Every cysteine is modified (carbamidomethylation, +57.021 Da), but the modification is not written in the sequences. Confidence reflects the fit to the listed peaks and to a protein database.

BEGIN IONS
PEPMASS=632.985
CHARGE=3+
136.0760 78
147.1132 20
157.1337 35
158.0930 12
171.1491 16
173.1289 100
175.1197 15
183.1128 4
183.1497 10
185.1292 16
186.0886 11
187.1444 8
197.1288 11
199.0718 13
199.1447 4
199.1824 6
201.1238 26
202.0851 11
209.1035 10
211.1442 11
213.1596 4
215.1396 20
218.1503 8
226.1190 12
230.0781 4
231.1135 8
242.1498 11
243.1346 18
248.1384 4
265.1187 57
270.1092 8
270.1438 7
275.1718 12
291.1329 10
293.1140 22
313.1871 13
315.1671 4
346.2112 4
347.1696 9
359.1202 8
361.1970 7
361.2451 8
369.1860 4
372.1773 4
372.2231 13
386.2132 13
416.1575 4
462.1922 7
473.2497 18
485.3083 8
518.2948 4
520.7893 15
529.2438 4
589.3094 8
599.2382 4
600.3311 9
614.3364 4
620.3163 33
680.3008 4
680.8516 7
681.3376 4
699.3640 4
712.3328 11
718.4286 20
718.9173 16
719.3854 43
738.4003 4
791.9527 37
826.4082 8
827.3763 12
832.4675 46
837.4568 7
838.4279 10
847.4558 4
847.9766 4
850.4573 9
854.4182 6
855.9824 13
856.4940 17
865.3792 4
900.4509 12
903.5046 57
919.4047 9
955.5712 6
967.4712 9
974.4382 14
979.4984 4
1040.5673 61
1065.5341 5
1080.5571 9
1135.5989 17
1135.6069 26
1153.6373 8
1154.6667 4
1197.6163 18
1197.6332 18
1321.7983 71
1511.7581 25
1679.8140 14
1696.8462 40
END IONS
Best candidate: SLNANDEIHALVFSPNR
How sure: 99%
Modifications: none; Intensity explained: 35%; Taxon: Sordaria macrospora; Observed mass: 1895.933 Da; Residues whose order the peaks leave open: S1-L2, A4-N5, D6-I8, P15-N16
Identified fragments: 175.1197 is y1, 386.2132 is y3, 473.2497 is y4, 620.3163 is y5, 719.3854 is y6, 832.4675 is y7, 903.5046 is y8, 1040.5673 is y9, 520.7893 is y9^2, 699.3640 is y12^2, 1696.8462 is y15, 201.1238 is b2, 315.1671 is b3, 1511.7581 is b14, 158.0930 is y1-NH3, 369.1860 is y3-NH3, 1679.8140 is y15-NH3, 183.1128 is b2-H2O, 173.1289 is a2, 359.1202 is int(NDE)

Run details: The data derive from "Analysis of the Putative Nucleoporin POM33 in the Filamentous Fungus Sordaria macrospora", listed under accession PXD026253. The sample was prepared from Sordaria macrospora. Mycelium grown 3 d in liquid BMM; anti-TagRFP-T immunoprecipitation on Protein G Dynabeads; SDS-PAGE, lanes cut into 4 pieces, tryptic in-gel digestion, C18 StageTips; nanoLC C18 94 min gradient, Q Exactive HF, top10 HCD DDA; MaxQuant LFQ. The sample: material: mycelium; medium: biomalt maize medium (BMM), liquid; time: 3 days growth; extract: anti-TagRFP-T pulldown, in-gel tryptic digest. Cleaved with trypsin. The mass spectrometer was Q Exactive HF. Fragment peaks have been charge-reduced to 1+ wherever their charge could be determined.